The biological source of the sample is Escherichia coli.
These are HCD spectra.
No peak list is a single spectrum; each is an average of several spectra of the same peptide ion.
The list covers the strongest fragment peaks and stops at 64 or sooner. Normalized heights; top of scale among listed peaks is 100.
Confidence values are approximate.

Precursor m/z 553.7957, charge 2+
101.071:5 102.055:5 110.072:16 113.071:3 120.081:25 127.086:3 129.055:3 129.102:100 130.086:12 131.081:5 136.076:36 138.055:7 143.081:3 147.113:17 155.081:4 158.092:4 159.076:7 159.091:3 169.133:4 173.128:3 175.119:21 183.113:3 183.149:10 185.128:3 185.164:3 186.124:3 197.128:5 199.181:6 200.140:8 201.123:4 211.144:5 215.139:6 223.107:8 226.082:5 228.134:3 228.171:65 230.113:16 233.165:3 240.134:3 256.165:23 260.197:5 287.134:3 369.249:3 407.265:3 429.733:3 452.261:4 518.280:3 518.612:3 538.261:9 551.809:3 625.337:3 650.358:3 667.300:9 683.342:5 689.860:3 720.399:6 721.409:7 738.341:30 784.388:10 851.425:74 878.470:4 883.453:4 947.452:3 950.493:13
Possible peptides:
* [+57.0215]-VVIAESFER (0.99)
Modified residues: carbamidomethylation on the N-terminus
Formula: C49H79N13O16
Theoretical neutral mass: 1105.5768 Da
Bond coverage: 6 of 8
Organism: Escherichia coli
Fragment ions: {"102.055": "immonium E", "120.081": "immonium F", "129.102": "a1", "158.092": "y1-NH3", "175.119": "y1", "185.128": "internal-IA", "228.171": "a2", "256.165": "b2", "287.134": "y2-NH3", "369.249": "b3", "538.261": "y4", "667.300": "y5", "738.341": "y6", "851.425": "y7", "950.493": "y8"}